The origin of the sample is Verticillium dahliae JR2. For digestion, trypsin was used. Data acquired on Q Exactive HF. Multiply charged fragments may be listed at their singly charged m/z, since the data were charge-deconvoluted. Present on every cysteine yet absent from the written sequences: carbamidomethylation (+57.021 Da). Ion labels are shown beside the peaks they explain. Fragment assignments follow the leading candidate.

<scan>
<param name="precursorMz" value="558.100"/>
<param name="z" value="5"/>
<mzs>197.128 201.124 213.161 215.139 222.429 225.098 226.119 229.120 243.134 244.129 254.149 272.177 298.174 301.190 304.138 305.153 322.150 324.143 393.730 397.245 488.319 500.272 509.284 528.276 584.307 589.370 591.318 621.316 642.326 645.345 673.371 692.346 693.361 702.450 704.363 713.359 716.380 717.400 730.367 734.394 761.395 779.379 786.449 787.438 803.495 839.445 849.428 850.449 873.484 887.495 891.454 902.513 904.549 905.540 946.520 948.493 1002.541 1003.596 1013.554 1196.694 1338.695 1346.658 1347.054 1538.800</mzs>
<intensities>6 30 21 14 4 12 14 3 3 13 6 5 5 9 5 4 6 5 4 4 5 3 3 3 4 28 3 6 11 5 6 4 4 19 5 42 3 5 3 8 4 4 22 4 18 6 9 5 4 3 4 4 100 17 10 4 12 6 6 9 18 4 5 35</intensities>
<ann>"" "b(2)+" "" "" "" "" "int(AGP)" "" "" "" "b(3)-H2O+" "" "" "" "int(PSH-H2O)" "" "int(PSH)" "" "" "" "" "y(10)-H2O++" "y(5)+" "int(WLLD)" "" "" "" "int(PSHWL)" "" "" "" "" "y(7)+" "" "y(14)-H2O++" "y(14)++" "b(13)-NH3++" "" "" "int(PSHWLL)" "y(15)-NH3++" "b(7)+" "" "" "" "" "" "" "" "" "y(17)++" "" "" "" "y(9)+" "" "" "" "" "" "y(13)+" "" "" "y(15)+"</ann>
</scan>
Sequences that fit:
* LSAPSHWLLDKLSGTYAPRPSAGPHK (0.90)
Chemical formula: C127H196N36O35
Monoisotopic mass: 2785.4664 Da
Intensity explained: 33%
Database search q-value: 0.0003
Order not fixed by the main ion series: L1-S2, A3-W7, D10-K11, G14-A17, P18-R19, P20-S21, A22-K26